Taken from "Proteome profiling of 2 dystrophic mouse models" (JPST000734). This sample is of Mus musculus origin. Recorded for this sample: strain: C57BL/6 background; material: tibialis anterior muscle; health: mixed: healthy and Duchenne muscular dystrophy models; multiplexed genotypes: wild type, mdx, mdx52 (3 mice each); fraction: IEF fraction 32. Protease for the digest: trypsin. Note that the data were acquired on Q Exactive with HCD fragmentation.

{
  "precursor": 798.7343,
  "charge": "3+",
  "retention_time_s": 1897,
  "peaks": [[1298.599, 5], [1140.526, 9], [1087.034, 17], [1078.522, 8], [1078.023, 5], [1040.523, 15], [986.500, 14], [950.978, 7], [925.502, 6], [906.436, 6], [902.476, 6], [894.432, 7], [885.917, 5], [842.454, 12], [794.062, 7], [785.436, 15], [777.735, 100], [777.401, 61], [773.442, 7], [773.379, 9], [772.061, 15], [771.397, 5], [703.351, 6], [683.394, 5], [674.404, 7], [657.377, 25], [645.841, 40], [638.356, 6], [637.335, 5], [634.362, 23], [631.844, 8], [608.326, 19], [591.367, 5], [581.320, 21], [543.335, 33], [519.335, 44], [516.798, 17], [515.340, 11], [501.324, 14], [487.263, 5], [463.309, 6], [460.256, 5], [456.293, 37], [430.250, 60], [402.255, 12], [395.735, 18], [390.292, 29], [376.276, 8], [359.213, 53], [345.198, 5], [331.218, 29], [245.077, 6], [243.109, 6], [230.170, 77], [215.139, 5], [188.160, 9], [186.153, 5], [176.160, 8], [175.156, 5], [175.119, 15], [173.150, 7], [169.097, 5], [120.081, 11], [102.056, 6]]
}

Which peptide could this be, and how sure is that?
[TMT6plex]-EAINQGM[Oxidation]DEELERDE[Methyl]K[TMT6plex] [90%]

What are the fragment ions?
imm E at 102.056; tag ion at 230.170; internal-NQ at 243.109; internal-DE at 245.077; a1+ at 331.218; b1+ at 359.213; y1+ at 376.276; y4++ at 395.735; a2+ at 402.255; b2+ at 430.250; y5++ at 460.256; y2-H2O+ at 501.324; a3+ at 515.340; y6++ at 516.798; y2+ at 519.335; b3+ at 543.335; y7++ at 581.320; y3+ at 634.362; y8++ at 645.841; b4+ at 657.377; y9++ at 703.351; y4-NH3+ at 773.442; precursor-CH4SO+++ at 777.401; precursor-CH4SO+++ iso1 at 777.735; b5+ at 785.436; b6+ at 842.454; y5-NH3+ at 902.476; b8-CH4SO+ at 1040.523; b10-CH4SO+ at 1298.599

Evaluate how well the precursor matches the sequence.
Calculated m/z: 798.7335; error: +1.0 ppm.